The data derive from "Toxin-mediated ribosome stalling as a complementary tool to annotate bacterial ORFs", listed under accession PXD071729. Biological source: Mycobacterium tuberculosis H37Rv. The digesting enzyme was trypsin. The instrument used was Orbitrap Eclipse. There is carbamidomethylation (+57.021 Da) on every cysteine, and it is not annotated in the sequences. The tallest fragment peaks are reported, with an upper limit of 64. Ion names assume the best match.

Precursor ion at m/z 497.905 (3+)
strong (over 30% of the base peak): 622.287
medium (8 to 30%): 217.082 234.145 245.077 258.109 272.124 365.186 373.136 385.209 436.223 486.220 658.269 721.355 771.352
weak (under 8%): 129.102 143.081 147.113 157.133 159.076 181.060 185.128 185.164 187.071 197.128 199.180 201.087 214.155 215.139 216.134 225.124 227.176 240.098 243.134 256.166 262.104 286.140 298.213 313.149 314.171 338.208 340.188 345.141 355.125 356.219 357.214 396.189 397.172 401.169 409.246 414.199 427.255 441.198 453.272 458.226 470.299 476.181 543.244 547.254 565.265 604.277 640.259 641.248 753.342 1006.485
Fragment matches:
147.113  y1 +K
234.145  y2 +S
365.186  y3 +M
436.223  y4 +A
565.265  y5 +E
622.287  y6 +G
721.355  y7 +V
1006.485  y10 +GDL
245.077  b2 +DE
373.136  b3 +Q
486.220  b4 +I
543.244  b5 +G
658.269  b6 +D
771.352  b7 +L
129.102  y1-H2O
216.134  y2-H2O
547.254  y5-H2O
604.277  y6-H2O
355.125  b3-H2O
640.259  b6-H2O
641.248  b6-NH3
753.342  b7-H2O
217.082  a2
345.141  a3
458.226  a4
159.076  internal GE-CO
187.071  internal GE
201.087  internal EA
240.098  internal EQ-H2O
258.109  internal EQ
286.140  internal IGD
385.209  internal GDLV
414.199  internal QIGD
Rank 1: DEQIGDLVGEAMSK (99%)
Modified residues: none
Share of listed intensity explained: 75%
Source protein: Chaperonin GroEL 1 (groEL1, P9WPE9)
Residues: 153-166
Taxon: Mycobacterium tuberculosis
Neutral mass: 1490.693 Da